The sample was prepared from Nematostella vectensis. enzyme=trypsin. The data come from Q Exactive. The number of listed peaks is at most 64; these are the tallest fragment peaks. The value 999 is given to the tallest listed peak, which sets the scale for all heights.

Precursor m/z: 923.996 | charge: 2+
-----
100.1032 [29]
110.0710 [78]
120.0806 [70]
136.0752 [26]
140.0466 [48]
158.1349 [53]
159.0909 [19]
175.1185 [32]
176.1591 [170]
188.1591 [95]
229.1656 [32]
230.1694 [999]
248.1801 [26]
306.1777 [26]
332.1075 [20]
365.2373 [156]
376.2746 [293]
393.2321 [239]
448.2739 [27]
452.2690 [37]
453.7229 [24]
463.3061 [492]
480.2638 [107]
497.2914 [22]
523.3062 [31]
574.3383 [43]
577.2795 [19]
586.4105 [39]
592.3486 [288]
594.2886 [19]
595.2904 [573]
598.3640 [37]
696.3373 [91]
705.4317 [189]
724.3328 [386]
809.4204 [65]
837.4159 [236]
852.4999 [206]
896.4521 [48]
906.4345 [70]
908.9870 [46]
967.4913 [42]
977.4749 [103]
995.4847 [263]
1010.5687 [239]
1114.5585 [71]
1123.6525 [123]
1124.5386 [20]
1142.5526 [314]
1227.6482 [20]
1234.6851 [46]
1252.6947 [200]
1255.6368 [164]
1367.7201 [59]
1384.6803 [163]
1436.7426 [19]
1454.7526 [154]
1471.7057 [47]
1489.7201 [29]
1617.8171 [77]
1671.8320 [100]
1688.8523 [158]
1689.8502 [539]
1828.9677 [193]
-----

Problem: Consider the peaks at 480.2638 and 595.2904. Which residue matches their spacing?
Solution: A gap of 115.0266 fits aspartate (D), residue mass 115.0269.

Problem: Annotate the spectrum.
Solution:
y1 +K[+229.1629]	376.2746
y2 +S	463.3061
y3 +E	592.3486
y4 +I	705.4317
y5 +F	852.4999
y7 +SA	1010.5687
y8 +L	1123.6525
y9 +E	1252.6947
y10 +D	1367.7201
y11 +S	1454.7526
b1 +[+229.1629]-Y	393.2321
b2 +S	480.2638
b3 +D	595.2904
b4 +E	724.3328
b5 +L	837.4159
b7 +SA	995.4847
b8 +F	1142.5526
b9 +I	1255.6368
b10 +E	1384.6803
b11 +S	1471.7057
y3-H2O	574.3383
y9-H2O	1234.6851
y11-H2O	1436.7426
b3-H2O	577.2795
b6-H2O	906.4345
b7-H2O	977.4749
b8-H2O	1124.5386
a1	365.2373
a2	452.2690
a4	696.3373
a5	809.4204
a7	967.4913
a8	1114.5585
a9	1227.6482
internal SDE	332.1075
imm(F)	120.0806
imm(Y)	136.0752
cleaved tag	230.1694

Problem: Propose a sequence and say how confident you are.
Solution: [+229.1629]-YSDELSAFIESK[+229.1629] (99%)

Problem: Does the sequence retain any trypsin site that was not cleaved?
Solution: Zero missed sites.

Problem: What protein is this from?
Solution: Rho guanine nucleotide exchange factor 7 (NEMVEDRAFT_v1g245940, A7SKW6), residues 457 to 468.

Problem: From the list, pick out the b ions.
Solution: b1, b2, b3, b4, b5, b7, b8, b9, b10 and b11.

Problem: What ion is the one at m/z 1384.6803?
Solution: The ion observed at m/z 1384.6803 is b10. It represents the first 10 residues (YSDELSAFIE), charge 1+.